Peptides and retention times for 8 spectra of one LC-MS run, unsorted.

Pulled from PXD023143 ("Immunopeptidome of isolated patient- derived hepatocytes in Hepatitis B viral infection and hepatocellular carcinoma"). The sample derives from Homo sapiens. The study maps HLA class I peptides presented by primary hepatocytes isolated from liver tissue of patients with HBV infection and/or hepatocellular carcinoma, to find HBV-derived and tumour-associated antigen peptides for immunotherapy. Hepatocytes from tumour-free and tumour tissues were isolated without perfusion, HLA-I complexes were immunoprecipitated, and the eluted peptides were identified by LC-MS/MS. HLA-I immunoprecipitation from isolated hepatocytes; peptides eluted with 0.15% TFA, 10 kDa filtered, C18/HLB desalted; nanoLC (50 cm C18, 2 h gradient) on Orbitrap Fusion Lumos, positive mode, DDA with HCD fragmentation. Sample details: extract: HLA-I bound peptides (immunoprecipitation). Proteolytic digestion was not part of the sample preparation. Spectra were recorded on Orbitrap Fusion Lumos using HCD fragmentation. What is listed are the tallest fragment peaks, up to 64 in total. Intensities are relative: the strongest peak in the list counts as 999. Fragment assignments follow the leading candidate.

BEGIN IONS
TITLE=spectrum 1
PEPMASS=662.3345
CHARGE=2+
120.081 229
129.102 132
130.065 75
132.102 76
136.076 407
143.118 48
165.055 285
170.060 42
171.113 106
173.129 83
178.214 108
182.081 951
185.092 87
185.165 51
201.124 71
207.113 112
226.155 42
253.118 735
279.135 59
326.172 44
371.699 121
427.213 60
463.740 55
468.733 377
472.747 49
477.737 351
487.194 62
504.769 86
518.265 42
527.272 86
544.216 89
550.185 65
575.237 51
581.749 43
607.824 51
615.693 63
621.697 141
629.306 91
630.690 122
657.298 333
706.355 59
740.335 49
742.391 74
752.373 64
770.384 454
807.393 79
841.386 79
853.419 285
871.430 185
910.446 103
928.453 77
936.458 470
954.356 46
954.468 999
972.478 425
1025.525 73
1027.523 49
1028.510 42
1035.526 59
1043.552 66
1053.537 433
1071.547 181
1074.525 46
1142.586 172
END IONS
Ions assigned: 182.081 y1 +Y | 253.118 y2 +A | 487.194 b4 | 544.216 b5 +G | 657.298 b6 +L | 770.384 b7 +L | 871.430 b8 +T | 972.478 b9 +T | 1071.547 b10 +V | 1142.586 b11 +A | 752.373 b7-H2O | 853.419 b8-H2O | 427.213 b8-H2O++ | 954.468 b9-H2O | 477.737 b9-H2O++ | 1053.537 b10-H2O | 527.272 b10-H2O++ | 207.113 a2 | 629.306 a6 | 742.391 a7 | 1043.552 a10 | 143.118 internal-GL-CO | 171.113 internal-GL | 173.129 internal-TV-CO | 201.124 internal-TV | 120.081 imm(F) | 136.076 imm(Y)
Peptide call: FSDHGLLTTVAY
Confidence in the match: secure, 99%
Other candidates: none
RT: 69.4 min

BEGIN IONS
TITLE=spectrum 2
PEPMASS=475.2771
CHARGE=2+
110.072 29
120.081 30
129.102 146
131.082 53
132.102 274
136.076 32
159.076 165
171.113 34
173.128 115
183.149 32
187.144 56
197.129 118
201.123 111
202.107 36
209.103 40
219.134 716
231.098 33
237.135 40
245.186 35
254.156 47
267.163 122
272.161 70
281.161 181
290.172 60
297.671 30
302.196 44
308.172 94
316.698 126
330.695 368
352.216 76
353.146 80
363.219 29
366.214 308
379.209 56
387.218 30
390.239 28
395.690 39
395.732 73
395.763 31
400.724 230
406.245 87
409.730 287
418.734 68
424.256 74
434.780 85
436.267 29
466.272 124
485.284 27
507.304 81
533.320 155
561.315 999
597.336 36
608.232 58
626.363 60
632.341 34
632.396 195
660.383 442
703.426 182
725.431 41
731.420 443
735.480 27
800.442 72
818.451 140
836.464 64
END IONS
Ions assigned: 132.102 y1 +L | 219.134 y2 +S | 290.172 y3 +A | 597.336 y6 +AHV | 725.431 y7 +K | 363.219 y7++ | 424.256 b4 | 561.315 b5 +H | 281.161 b5++ | 660.383 b6 +V | 330.695 b6++ | 731.420 b7 +A | 366.214 b7++ | 818.451 b8 +S | 409.730 b8++ | 201.123 y2-H2O | 272.161 y3-H2O | 406.245 b4-H2O | 800.442 b8-H2O | 400.724 b8-H2O++ | 197.129 a2 | 533.320 a5 | 703.426 a7 | 466.272 precursor-H2O++ | 131.082 internal-AS-CO | 159.076 internal-AS | 171.113 internal-VA | 209.103 internal-AH | 237.135 internal-HV | 308.172 internal-AHV | 379.209 internal-AHVA | 436.267 internal-KAHV | 110.072 imm(H)
Peptide call: [Gln->pyro-Glu]-QIKAHVASL
Confidence in the match: secure, 99%
Other candidates: none
RT: 51.0 min

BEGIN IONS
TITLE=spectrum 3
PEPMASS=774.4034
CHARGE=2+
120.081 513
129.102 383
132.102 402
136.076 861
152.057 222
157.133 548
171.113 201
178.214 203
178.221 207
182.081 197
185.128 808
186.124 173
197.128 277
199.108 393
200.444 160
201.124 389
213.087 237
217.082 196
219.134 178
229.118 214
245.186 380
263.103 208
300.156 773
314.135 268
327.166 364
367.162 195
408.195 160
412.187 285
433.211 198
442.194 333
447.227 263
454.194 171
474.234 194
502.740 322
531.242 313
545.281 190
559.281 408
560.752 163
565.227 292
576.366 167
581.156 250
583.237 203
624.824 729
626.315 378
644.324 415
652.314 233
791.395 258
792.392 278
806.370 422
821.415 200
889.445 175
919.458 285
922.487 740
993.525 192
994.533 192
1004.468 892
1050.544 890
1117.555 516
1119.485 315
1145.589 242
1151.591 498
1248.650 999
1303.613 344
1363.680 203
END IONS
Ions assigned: 132.102 y1 +L | 245.186 y2 +L | 922.487 y8 | 993.525 y9 +A | 1050.544 y10 +G | 1151.591 y11 +T | 1248.650 y12 +P | 624.824 y12++ | 1363.680 y13 +D | 185.128 b2 +LA | 300.156 b3 +D | 626.315 b7 | 1303.613 b13 | 652.314 b13++ | 157.133 a2 | 314.135 internal-DPT | 327.166 internal-PTGA | 474.234 internal-PTGAF | 120.081 imm(F) | 994.533 y9 13C
Peptide call: LADPTGAFGKETDLL
Confidence in the match: secure, 99%
Other candidates: none
RT: 73.6 min

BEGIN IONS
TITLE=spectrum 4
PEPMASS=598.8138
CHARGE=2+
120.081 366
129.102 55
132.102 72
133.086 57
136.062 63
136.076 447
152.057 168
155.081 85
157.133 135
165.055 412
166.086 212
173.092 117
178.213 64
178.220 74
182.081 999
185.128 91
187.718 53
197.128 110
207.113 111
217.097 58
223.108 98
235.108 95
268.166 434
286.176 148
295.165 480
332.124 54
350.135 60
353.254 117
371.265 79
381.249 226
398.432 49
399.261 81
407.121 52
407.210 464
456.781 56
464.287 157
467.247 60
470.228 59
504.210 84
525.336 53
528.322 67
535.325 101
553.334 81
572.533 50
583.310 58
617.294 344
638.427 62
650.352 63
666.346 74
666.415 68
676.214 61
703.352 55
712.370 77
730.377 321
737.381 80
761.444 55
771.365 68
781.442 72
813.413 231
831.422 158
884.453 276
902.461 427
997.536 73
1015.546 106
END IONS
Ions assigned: 182.081 y1 +Y | 295.165 y2 +L | 467.247 y4 +TA | 235.108 b2 +FS | 350.135 b3 +D | 504.210 b5 +PG | 617.294 b6 +L | 730.377 b7 +L | 831.422 b8 +T | 902.461 b9 +A | 1015.546 b10 +L | 217.097 b2-H2O | 332.124 b3-H2O | 712.370 b7-H2O | 813.413 b8-H2O | 884.453 b9-H2O | 997.536 b10-H2O | 207.113 a2 | 155.081 internal-PG | 157.133 internal-AL-CO | 173.092 internal-TA | 185.128 internal-AL | 268.166 internal-PGL | 286.176 internal-LTA | 381.249 internal-PGLL | 399.261 internal-LLTA | 553.334 internal-PGLLTA | 120.081 imm(F) | 136.076 imm(Y)
Peptide call: FSDPGLLTALY
Confidence in the match: secure, 99%
Other candidates: none
RT: 91.7 min

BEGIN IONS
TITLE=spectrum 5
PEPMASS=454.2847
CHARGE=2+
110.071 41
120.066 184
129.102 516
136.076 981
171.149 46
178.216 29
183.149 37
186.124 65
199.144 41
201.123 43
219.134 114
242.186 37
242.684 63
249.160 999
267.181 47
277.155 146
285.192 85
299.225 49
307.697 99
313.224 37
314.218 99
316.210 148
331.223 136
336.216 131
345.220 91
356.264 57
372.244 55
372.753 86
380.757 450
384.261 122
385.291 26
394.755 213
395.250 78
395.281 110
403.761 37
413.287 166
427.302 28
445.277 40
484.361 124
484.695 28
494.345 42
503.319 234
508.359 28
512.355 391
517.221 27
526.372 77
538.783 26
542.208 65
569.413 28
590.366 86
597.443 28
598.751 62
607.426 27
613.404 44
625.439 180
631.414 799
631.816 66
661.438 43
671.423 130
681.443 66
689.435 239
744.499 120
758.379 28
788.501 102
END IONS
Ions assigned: 120.066 y1 +T | 219.134 y2 +V | 503.319 y5 +GKV | 631.414 y6 +K | 316.210 y6++ | 744.499 y7 +L | 372.753 y7++ | 277.155 b2 +YL | 590.366 b5 +KGK | 689.435 b6 +V | 345.220 b6++ | 788.501 b7 +V | 394.755 b7++ | 201.123 y2-H2O | 613.404 y6-H2O | 307.697 y6-NH3++ | 671.423 b6-H2O | 336.216 b6-H2O++ | 249.160 a2 | 661.438 a6 | 445.277 precursor-H2O++ | 171.149 internal-VV-CO | 186.124 internal-KG | 199.144 internal-VV | 242.186 internal-LK | 285.192 internal-GKV | 314.218 internal-KGK | 384.261 internal-GKVV | 413.287 internal-KGKV | 427.302 internal-LKGK | 136.076 imm(Y)
Peptide call: YLKGKVVT
Confidence in the match: secure, 99%
Other candidates: none
RT: 28.0 min

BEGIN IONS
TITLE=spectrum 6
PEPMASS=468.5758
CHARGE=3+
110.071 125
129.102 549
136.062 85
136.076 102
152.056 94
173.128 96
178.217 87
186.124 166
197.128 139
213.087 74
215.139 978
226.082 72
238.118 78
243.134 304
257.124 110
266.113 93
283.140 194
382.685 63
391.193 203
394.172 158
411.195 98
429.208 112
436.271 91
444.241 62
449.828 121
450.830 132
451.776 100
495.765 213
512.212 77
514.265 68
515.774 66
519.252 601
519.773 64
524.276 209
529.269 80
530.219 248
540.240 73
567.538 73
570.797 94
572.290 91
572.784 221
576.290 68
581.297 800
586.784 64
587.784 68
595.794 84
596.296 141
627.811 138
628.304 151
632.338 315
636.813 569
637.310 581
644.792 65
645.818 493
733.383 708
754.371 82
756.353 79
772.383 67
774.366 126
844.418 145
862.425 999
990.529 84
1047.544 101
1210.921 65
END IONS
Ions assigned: 391.193 y3 +RTD | 519.252 y4 +Q | 632.338 y5 +L | 733.383 y6 +T | 862.425 y7 +E | 990.529 y8 +K | 495.765 y8++ | 1047.544 y9 +G | 524.276 y9++ | 581.297 y10++ +N | 645.818 y11++ +E | 243.134 b2 +LE | 772.383 b7 | 844.418 y7-H2O | 572.290 y10-H2O++ | 572.784 y10-NH3++ | 636.813 y11-H2O++ | 637.310 y11-NH3++ | 754.371 b7-H2O | 215.139 a2 | 186.124 internal-GK | 429.208 internal-ENGK
Peptide call: LENGKETLQRTD
Confidence in the match: secure, 99%
Other candidates: none
RT: 26.2 min

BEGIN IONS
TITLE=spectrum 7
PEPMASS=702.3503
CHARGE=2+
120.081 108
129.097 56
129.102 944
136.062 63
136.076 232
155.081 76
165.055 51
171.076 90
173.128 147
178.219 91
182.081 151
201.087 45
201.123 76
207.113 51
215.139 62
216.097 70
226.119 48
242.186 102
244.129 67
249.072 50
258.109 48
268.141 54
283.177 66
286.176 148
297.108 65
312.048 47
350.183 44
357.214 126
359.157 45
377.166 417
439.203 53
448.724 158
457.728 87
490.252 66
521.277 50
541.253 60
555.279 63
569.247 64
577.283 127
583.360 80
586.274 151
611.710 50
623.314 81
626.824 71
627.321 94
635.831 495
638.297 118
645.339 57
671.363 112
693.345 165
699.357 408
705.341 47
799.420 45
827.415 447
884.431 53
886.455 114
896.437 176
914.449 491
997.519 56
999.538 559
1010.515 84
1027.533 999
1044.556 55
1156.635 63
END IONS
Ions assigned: 249.072 y2 +DD | 377.166 y3 +K | 490.252 y4 +L | 577.283 y5 +S | 705.341 y6 +Q | 268.141 b2 +[Gln->pyro-Glu]-QR | 439.203 b4 +NG | 586.274 b5 +F | 699.357 b6 +I | 350.183 b6++ | 827.415 b7 +Q | 914.449 b8 +S | 457.728 b8++ | 1027.533 b9 +L | 635.831 b11++ +KD | 359.157 y3-H2O | 569.247 b5-NH3 | 896.437 b8-H2O | 448.724 b8-H2O++ | 626.824 b11-H2O++ | 627.321 b11-NH3++ | 671.363 a6 | 799.420 a7 | 886.455 a8 | 999.538 a9 | 693.345 precursor-H2O++ | 173.128 internal-SL-CO | 201.123 internal-SL | 216.097 internal-QS | 242.186 internal-LK | 244.129 internal-KD | 357.214 internal-LKD | 120.081 imm(F)
Peptide call: [Gln->pyro-Glu]-QRNGFIQSLKDD
Confidence in the match: secure, 99%
Other candidates: none
RT: 57.1 min

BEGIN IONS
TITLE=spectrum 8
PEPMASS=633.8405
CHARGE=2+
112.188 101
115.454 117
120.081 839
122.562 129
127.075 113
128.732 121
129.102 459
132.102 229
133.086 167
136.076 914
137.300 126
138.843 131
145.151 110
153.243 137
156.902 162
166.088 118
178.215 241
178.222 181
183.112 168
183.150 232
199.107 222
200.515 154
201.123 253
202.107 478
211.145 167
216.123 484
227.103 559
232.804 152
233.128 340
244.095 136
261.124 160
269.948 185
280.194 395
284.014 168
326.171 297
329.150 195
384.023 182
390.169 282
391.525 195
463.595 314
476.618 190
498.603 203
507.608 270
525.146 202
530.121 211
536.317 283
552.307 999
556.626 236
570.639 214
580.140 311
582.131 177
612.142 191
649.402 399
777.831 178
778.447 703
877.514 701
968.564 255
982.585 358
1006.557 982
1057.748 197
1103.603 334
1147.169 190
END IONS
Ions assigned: 132.102 y1 +L | 536.317 y4 +FRT | 649.402 y5 +I | 778.447 y6 +E | 877.514 y7 +V | 1006.557 y8 +E | 1103.603 y9 +P | 552.307 y9++ | 261.124 b2 +YP | 390.169 b3 +E | 233.128 a2 | 199.107 internal-PE-CO | 227.103 internal-PE | 326.171 internal-PEV | 120.081 imm(F) | 136.076 imm(Y)
Peptide call: YPEVEIFRTL
Confidence in the match: secure, 99%
Other candidates: none
RT: 80.4 min